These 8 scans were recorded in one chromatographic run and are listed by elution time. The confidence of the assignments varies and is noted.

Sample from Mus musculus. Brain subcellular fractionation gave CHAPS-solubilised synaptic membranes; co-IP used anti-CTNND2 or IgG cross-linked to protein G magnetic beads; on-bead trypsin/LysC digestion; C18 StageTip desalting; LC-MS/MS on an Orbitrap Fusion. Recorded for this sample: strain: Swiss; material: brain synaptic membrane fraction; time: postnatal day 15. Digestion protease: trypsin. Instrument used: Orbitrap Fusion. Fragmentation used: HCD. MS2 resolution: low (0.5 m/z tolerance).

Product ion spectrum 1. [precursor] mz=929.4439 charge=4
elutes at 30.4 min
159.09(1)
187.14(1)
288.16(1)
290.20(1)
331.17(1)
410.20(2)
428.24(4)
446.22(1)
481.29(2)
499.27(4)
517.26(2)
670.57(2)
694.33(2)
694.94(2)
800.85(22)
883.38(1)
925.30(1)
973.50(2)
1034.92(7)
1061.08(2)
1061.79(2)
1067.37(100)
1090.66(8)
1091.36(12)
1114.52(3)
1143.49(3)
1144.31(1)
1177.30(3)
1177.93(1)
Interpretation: SVTSAAPPSPATTHQHSLEEPSN[+0.9840]GIRESAPSGKDDR
Confidence: 0.35
Peak assignments:
159.09(1) [?]
187.14(1) [b2]
288.16(1) [b3]
290.20(1) [y2]
331.17(1) [?]
410.20(2) [?]
428.24(4) [b5-H2O]
446.22(1) [b5]
481.29(2) [?]
499.27(4) [b6-H2O]
517.26(2) [b6]
670.57(2) [?]
694.33(2) [?]
694.94(2) [?]
800.85(22) [?]
883.38(1) [?]
925.30(1) [?]
973.50(2) [?]
1034.92(7) [?]
1061.08(2) [?]
1061.79(2) [?]
1067.37(100) [b12]
1090.66(8) [y31³⁺]
1091.36(12) [?]
1114.52(3) [y32³⁺]
1143.49(3) [y33³⁺]
1144.31(1) [?]
1177.30(3) [y34³⁺]
1177.93(1) [?]

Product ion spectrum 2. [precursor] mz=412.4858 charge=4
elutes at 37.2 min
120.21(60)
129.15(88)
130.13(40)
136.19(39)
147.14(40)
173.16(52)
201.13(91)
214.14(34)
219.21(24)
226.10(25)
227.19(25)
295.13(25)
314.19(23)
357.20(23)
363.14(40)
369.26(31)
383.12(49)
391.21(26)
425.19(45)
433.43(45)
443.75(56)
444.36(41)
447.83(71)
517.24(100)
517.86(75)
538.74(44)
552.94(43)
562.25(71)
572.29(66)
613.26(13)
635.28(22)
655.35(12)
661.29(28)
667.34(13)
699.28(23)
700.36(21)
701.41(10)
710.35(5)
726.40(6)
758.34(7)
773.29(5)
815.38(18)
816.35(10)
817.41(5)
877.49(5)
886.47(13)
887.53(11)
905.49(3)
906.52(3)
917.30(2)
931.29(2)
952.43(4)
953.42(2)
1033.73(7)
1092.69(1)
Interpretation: AELSVIFADKPEKAK at M+1
Confidence: 0.99
Calculated monoisotopic mass: 1644.9087 Da
Backbone bonds with an ion: 7 of 14
Source protein: Long-chain-fatty-acid--CoA ligase 1 (Acsl1, P41216)
Peak assignments:
120.21(60) [immonium F]
129.15(88) [y1-H2O]
130.13(40) [?]
136.19(39) [?]
147.14(40) [y1]
173.16(52) [a2]
201.13(91) [b2]
214.14(34) [?]
219.21(24) [?]
226.10(25) [?]
227.19(25) [?]
295.13(25) [?]
314.19(23) [b3]
357.20(23) [?]
363.14(40) [?]
369.26(31) [?]
383.12(49) [y10³⁺ or b4-H2O]
391.21(26) [?]
425.19(45) [?]
433.43(45) [?]
443.75(56) [y8²⁺]
444.36(41) [?]
447.83(71) [?]
517.24(100) [y9²⁺]
517.86(75) [?]
538.74(44) [?]
552.94(43) [?]
562.25(71) [?]
572.29(66) [y5]
613.26(13) [b6]
635.28(22) [?]
655.35(12) [?]
661.29(28) [?]
667.34(13) [y12²⁺]
699.28(23) [?]
700.36(21) [?]
701.41(10) [?]
710.35(5) [?]
726.40(6) [?]
758.34(7) [?]
773.29(5) [?]
815.38(18) [y7]
816.35(10) [y7 M+1]
817.41(5) [?]
877.49(5) [?]
886.47(13) [y8]
887.53(11) [?]
905.49(3) [?]
906.52(3) [?]
917.30(2) [?]
931.29(2) [?]
952.43(4) [?]
953.42(2) [?]
1033.73(7) [y9]
1092.69(1) [?]

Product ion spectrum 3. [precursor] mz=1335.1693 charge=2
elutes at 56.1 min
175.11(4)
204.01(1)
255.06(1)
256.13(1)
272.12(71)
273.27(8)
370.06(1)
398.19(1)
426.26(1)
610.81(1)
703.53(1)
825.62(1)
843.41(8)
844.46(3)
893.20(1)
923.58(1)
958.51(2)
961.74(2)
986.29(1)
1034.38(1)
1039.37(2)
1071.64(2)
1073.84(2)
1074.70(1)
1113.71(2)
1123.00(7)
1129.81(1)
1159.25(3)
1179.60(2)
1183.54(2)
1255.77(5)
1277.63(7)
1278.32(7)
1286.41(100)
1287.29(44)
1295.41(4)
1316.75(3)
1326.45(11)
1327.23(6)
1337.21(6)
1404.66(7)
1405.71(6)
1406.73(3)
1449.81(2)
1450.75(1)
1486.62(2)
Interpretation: SGPALPPEGTLARS[+79.9663]PSIDSIQKDPR
Confidence: 0.75
Lower-ranked matches: SGPALPPEGTLARSPS[+79.9663]IDSIQKDPR - 0.05; SGPALPPEGT[+79.9663]LARSPSIDSIQKDPR - 0.05
Source protein: Catenin delta-2 (Ctnnd2, O35927)
Peak assignments under the best match:
175.11(4) [y1]
204.01(1) [?]
255.06(1) [?]
256.13(1) [?]
272.12(71) [y2]
273.27(8) [?]
370.06(1) [?]
398.19(1) [?]
426.26(1) [?]
610.81(1) [?]
703.53(1) [?]
825.62(1) [?]
843.41(8) [y7]
844.46(3) [y7 M+1]
893.20(1) [?]
923.58(1) [?]
958.51(2) [y8]
961.74(2) [?]
986.29(1) [?]
1034.38(1) [?]
1039.37(2) [?]
1071.64(2) [?]
1073.84(2) [?]
1074.70(1) [?]
1113.71(2) [?]
1123.00(7) [y20²⁺]
1129.81(1) [?]
1159.25(3) [?]
1179.60(2) [?]
1183.54(2) [?]
1255.77(5) [y11]
1277.63(7) [?]
1278.32(7) [?]
1286.41(100) [precursor-H3PO4²⁺]
1287.29(44) [?]
1295.41(4) [?]
1316.75(3) [b14-H3PO4]
1326.45(11) [precursor-H2O²⁺]
1327.23(6) [?]
1337.21(6) [?]
1404.66(7) [y12-H2O]
1405.71(6) [?]
1406.73(3) [?]
1449.81(2) [?]
1450.75(1) [?]
1486.62(2) [?]

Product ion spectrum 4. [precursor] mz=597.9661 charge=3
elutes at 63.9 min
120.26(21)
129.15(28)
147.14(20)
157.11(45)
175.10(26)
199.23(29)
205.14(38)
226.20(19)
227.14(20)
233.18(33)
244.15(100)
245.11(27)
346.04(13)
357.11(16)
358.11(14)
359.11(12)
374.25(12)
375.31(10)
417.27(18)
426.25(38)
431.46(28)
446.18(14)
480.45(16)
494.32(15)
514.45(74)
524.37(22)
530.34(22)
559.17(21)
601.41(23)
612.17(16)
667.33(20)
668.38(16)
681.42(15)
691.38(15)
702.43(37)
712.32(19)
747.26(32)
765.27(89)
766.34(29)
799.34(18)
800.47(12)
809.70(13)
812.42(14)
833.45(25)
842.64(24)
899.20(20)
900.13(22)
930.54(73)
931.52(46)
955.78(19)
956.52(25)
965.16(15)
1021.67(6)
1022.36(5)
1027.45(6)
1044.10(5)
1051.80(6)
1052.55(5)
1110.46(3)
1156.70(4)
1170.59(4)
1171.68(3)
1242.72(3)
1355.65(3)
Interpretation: RST[+79.9663]VPSGPPMTAILER
Confidence: 0.65
Lower-ranked matches: RS[+79.9663]TVPSGPPMTAILER - 0.30
Source protein: Myotubularin-related protein 5 (Sbf1, Q6ZPE2)
Peak assignments under the best match:
120.26(21) [?]
129.15(28) [a1]
147.14(20) [?]
157.11(45) [y1-H2O]
175.10(26) [y1]
199.23(29) [?]
205.14(38) [?]
226.20(19) [b2-H2O]
227.14(20) [b2-NH3]
233.18(33) [?]
244.15(100) [b2]
245.11(27) [?]
346.04(13) [?]
357.11(16) [?]
358.11(14) [?]
359.11(12) [?]
374.25(12) [?]
375.31(10) [?]
417.27(18) [y3]
426.25(38) [b4-H3PO4]
431.46(28) [b9-H3PO4²⁺ or b8²⁺]
446.18(14) [?]
480.45(16) [b9²⁺]
494.32(15) [?]
514.45(74) [y9²⁺]
524.37(22) [b4]
530.34(22) [y4]
559.17(21) [?]
601.41(23) [y5]
612.17(16) [?]
667.33(20) [b7-H3PO4]
668.38(16) [?]
681.42(15) [?]
691.38(15) [b6-NH3]
702.43(37) [y6]
712.32(19) [?]
747.26(32) [b7-H2O]
765.27(89) [b7]
766.34(29) [b7 M+1]
799.34(18) [?]
800.47(12) [?]
809.70(13) [b15²⁺ or y15-H2O²⁺]
812.42(14) [?]
833.45(25) [y7]
842.64(24) [?]
899.20(20) [?]
900.13(22) [?]
930.54(73) [y8]
931.52(46) [y8 M+1]
955.78(19) [?]
956.52(25) [?]
965.16(15) [?]
1021.67(6) [?]
1022.36(5) [?]
1027.45(6) [y9]
1044.10(5) [?]
1051.80(6) [?]
1052.55(5) [?]
1110.46(3) [?]
1156.70(4) [?]
1170.59(4) [?]
1171.68(3) [?]
1242.72(3) [?]
1355.65(3) [?]

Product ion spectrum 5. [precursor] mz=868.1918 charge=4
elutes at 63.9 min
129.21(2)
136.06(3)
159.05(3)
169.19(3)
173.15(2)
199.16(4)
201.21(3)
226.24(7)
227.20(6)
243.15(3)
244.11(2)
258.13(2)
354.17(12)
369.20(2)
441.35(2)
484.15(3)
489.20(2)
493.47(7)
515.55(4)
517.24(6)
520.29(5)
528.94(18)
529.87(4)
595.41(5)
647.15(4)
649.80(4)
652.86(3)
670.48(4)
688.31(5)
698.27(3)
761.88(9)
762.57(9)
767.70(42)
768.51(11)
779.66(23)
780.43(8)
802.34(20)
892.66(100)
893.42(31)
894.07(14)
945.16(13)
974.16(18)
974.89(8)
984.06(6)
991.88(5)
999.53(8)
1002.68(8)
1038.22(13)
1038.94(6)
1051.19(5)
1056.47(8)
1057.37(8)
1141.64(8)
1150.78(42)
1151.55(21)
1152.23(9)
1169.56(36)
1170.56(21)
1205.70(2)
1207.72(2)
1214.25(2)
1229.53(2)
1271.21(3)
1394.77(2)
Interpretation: SFREPAPAEALPQQYPEPAPAALCGPPPRAPSR at M+1
Confidence: 0.80
Peak assignments:
129.21(2) [?]
136.06(3) [immonium Y]
159.05(3) [?]
169.19(3) [?]
173.15(2) [?]
199.16(4) [?]
201.21(3) [?]
226.24(7) [?]
227.20(6) [?]
243.15(3) [?]
244.11(2) [?]
258.13(2) [?]
354.17(12) [?]
369.20(2) [?]
441.35(2) [?]
484.15(3) [?]
489.20(2) [?]
493.47(7) [b9²⁺]
515.55(4) [?]
517.24(6) [?]
520.29(5) [b4]
528.94(18) [b10²⁺]
529.87(4) [?]
595.41(5) [y18³⁺]
647.15(4) [?]
649.80(4) [y19³⁺]
652.86(3) [?]
670.48(4) [?]
688.31(5) [b6]
698.27(3) [?]
761.88(9) [b14²⁺]
762.57(9) [?]
767.70(42) [y22³⁺]
768.51(11) [?]
779.66(23) [y16²⁺]
780.43(8) [?]
802.34(20) [?]
892.66(100) [y18²⁺]
893.42(31) [?]
894.07(14) [?]
945.16(13) [?]
974.16(18) [y19²⁺]
974.89(8) [?]
984.06(6) [y29³⁺]
991.88(5) [?]
999.53(8) [?]
1002.68(8) [?]
1038.22(13) [y20²⁺]
1038.94(6) [?]
1051.19(5) [?]
1056.47(8) [b10]
1057.37(8) [?]
1141.64(8) [y22-H2O²⁺ or a11]
1150.78(42) [y22²⁺ or y11]
1151.55(21) [?]
1152.23(9) [?]
1169.56(36) [b11]
1170.56(21) [b11 M+1]
1205.70(2) [?]
1207.72(2) [?]
1214.25(2) [?]
1229.53(2) [?]
1271.21(3) [?]
1394.77(2) [b13]

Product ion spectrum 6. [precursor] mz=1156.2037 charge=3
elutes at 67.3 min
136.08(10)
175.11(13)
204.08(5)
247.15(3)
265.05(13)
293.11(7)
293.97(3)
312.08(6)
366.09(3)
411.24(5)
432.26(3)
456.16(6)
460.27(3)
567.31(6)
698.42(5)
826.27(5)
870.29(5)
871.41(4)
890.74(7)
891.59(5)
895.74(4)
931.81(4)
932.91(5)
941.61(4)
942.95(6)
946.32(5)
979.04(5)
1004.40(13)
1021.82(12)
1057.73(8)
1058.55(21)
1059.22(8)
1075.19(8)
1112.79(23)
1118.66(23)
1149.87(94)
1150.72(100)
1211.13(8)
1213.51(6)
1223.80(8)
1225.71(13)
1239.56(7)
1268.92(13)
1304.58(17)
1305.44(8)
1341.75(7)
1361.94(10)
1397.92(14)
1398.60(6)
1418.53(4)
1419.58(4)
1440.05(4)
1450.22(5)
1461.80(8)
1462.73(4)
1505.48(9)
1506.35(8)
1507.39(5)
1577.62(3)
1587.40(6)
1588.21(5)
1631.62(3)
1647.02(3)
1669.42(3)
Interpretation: EYYSEADASHCIQQILESVNHCHLNGIVHR at M+1
Confidence: 0.65
Lower-ranked matches: EYYSEADASHCIQQILESVNHCHLN[+0.9840]GIVHR - 0.15
Peak assignments under the best match:
136.08(10) [immonium Y]
175.11(13) [y1]
204.08(5) [?]
247.15(3) [?]
265.05(13) [a2]
293.11(7) [b2]
293.97(3) [?]
312.08(6) [y2]
366.09(3) [?]
411.24(5) [y3]
432.26(3) [?]
456.16(6) [b3]
460.27(3) [?]
567.31(6) [?]
698.42(5) [?]
826.27(5) [?]
870.29(5) [?]
871.41(4) [?]
890.74(7) [?]
891.59(5) [?]
895.74(4) [?]
931.81(4) [?]
932.91(5) [?]
941.61(4) [?]
942.95(6) [?]
946.32(5) [?]
979.04(5) [?]
1004.40(13) [y27³⁺]
1021.82(12) [?]
1057.73(8) [?]
1058.55(21) [y28³⁺]
1059.22(8) [?]
1075.19(8) [b19-H2O²⁺]
1112.79(23) [?]
1118.66(23) [?]
1149.87(94) [precursor-H2O³⁺]
1150.72(100) [?]
1211.13(8) [?]
1213.51(6) [?]
1223.80(8) [?]
1225.71(13) [y21²⁺]
1239.56(7) [?]
1268.92(13) [y22²⁺]
1304.58(17) [y23²⁺]
1305.44(8) [?]
1341.75(7) [?]
1361.94(10) [y24²⁺]
1397.92(14) [y25²⁺]
1398.60(6) [y12]
1418.53(4) [?]
1419.58(4) [?]
1440.05(4) [?]
1450.22(5) [?]
1461.80(8) [?]
1462.73(4) [?]
1505.48(9) [y27²⁺]
1506.35(8) [?]
1507.39(5) [?]
1577.62(3) [?]
1587.40(6) [y28²⁺]
1588.21(5) [?]
1631.62(3) [?]
1647.02(3) [?]
1669.42(3) [?]

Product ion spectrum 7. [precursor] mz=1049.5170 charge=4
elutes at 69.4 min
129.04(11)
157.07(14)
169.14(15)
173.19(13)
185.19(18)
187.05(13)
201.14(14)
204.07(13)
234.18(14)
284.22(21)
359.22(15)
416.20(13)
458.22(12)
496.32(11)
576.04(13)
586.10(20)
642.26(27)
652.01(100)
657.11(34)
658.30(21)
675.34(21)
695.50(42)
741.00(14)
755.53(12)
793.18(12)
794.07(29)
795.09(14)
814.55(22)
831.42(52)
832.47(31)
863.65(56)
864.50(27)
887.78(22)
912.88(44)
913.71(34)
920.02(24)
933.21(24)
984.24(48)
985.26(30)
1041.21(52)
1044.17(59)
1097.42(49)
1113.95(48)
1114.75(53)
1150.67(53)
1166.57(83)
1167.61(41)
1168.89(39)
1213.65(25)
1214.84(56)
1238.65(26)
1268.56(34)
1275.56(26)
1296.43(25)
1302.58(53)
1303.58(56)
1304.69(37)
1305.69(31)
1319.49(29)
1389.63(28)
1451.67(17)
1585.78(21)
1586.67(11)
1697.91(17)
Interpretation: EVRPDSSETPAVTEQVLQPESLSQPVSPGTSEPESQGVSK at M+2
Confidence: 0.90
Calculated monoisotopic mass: 4192.0295 Da
Backbone bonds with an ion: 10 of 39
Source protein: PDZ domain-containing protein 2 (Pdzd2, E9Q1M1)
Peak assignments:
129.04(11) [y1-H2O]
157.07(14) [?]
169.14(15) [?]
173.19(13) [?]
185.19(18) [?]
187.05(13) [?]
201.14(14) [a2]
204.07(13) [?]
234.18(14) [y2]
284.22(21) [?]
359.22(15) [?]
416.20(13) [y8²⁺]
458.22(12) [?]
496.32(11) [?]
576.04(13) [?]
586.10(20) [?]
642.26(27) [?]
652.01(100) [y13²⁺]
657.11(34) [?]
658.30(21) [?]
675.34(21) [?]
695.50(42) [y14²⁺]
741.00(14) [?]
755.53(12) [?]
793.18(12) [?]
794.07(29) [?]
795.09(14) [?]
814.55(22) [?]
831.42(52) [y8]
832.47(31) [y8 M+1]
863.65(56) [b16²⁺]
864.50(27) [?]
887.78(22) [?]
912.88(44) [?]
913.71(34) [?]
920.02(24) [b17²⁺]
933.21(24) [?]
984.24(48) [b18²⁺]
985.26(30) [?]
1041.21(52) [?]
1044.17(59) [?]
1097.42(49) [b20²⁺]
1113.95(48) [y22²⁺]
1114.75(53) [?]
1150.67(53) [?]
1166.57(83) [?]
1167.61(41) [?]
1168.89(39) [?]
1213.65(25) [?]
1214.84(56) [?]
1238.65(26) [?]
1268.56(34) [b12]
1275.56(26) [?]
1296.43(25) [?]
1302.58(53) [y13]
1303.58(56) [?]
1304.69(37) [?]
1305.69(31) [?]
1319.49(29) [?]
1389.63(28) [y14]
1451.67(17) [?]
1585.78(21) [y16]
1586.67(11) [y16 M+1]
1697.91(17) [a16]

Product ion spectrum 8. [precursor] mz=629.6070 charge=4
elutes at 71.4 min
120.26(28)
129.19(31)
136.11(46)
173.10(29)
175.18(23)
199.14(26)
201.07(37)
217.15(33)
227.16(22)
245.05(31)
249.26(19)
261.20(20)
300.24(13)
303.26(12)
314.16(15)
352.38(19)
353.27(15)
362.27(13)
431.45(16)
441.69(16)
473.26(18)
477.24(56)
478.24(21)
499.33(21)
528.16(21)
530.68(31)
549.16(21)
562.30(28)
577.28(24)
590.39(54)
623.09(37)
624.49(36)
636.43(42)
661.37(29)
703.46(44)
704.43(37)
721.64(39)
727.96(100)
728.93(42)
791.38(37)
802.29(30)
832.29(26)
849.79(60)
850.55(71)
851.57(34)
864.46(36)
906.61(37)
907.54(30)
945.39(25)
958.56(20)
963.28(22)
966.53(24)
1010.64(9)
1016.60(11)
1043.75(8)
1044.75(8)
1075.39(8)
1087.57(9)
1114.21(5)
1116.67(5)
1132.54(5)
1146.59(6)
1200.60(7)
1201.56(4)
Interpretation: LM[+15.9949]TLTKPSREAPLPFILLGGSEK at M+1
Confidence: 0.98
Calculated monoisotopic mass: 2513.3927 Da
Backbone bonds with an ion: 9 of 22
Source protein: Rap guanine nucleotide exchange factor 2 (Rapgef2, Q8CHG7)
Peak assignments:
120.26(28) [immonium F]
129.19(31) [y1-H2O]
136.11(46) [?]
173.10(29) [?]
175.18(23) [?]
199.14(26) [?]
201.07(37) [?]
217.15(33) [?]
227.16(22) [?]
245.05(31) [?]
249.26(19) [?]
261.20(20) [b2]
300.24(13) [?]
303.26(12) [?]
314.16(15) [?]
352.38(19) [y7²⁺]
353.27(15) [?]
362.27(13) [b3]
431.45(16) [?]
441.69(16) [?]
473.26(18) [?]
477.24(56) [y5]
478.24(21) [y5 M+1]
499.33(21) [?]
528.16(21) [?]
530.68(31) [?]
549.16(21) [?]
562.30(28) [?]
577.28(24) [?]
590.39(54) [y6]
623.09(37) [b11²⁺]
624.49(36) [?]
636.43(42) [?]
661.37(29) [?]
703.46(44) [y7]
704.43(37) [?]
721.64(39) [?]
727.96(100) [b13²⁺]
728.93(42) [?]
791.38(37) [?]
802.29(30) [?]
832.29(26) [?]
849.79(60) [b15²⁺]
850.55(71) [?]
851.57(34) [?]
864.46(36) [?]
906.61(37) [?]
907.54(30) [?]
945.39(25) [?]
958.56(20) [?]
963.28(22) [b17²⁺]
966.53(24) [?]
1010.64(9) [b18-H2O²⁺]
1016.60(11) [a9]
1043.75(8) [?]
1044.75(8) [b9]
1075.39(8) [?]
1087.57(9) [?]
1114.21(5) [?]
1116.67(5) [?]
1132.54(5) [?]
1146.59(6) [?]
1200.60(7) [?]
1201.56(4) [?]